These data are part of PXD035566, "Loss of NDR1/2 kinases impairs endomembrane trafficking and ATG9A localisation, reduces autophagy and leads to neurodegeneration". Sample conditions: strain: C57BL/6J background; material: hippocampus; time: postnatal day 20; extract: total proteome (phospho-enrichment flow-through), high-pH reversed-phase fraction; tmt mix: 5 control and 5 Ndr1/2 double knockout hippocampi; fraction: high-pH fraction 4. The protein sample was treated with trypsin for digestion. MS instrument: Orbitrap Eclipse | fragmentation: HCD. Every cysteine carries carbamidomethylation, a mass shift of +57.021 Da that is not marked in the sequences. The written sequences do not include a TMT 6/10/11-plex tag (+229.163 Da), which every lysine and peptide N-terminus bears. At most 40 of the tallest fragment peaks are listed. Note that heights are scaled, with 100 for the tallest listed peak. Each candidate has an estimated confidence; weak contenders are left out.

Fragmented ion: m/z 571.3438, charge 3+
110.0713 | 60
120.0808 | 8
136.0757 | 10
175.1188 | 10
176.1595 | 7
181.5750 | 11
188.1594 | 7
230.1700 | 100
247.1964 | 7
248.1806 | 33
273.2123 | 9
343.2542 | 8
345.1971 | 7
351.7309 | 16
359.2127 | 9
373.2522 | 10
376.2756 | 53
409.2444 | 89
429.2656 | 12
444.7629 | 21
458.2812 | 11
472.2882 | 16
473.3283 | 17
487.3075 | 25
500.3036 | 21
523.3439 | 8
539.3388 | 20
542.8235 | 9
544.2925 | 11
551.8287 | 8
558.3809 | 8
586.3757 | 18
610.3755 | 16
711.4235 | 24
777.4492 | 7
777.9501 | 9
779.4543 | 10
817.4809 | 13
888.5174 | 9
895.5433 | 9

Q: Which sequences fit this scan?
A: KDDAITAYK
Estimated probability: 99%
Next best: -

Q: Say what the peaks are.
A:
- 136.08: immonium Y
- 230.17: whole tag
- 351.73: b2++
- 376.28: y1+
- 409.24: b3++
- 444.76: b4++
- 539.34: y2+
- 542.82: b6-H2O++
- 551.83: b6++
- 610.38: y3+
- 711.42: y4+
- 817.48: b3+
- 888.52: b4+
- 895.54: y6+

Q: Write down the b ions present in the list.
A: b2, b3, b4 and b6.

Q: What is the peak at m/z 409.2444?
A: m/z 409.2444 is identified as b3++, representing the first 3 residues (KDD), charge 2+.

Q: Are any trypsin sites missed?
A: The enzyme failed to cut after K1, giving a count of 1.

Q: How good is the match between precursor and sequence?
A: Using the theoretical m/z of 571.3448, one obtains an error of -1.7 ppm.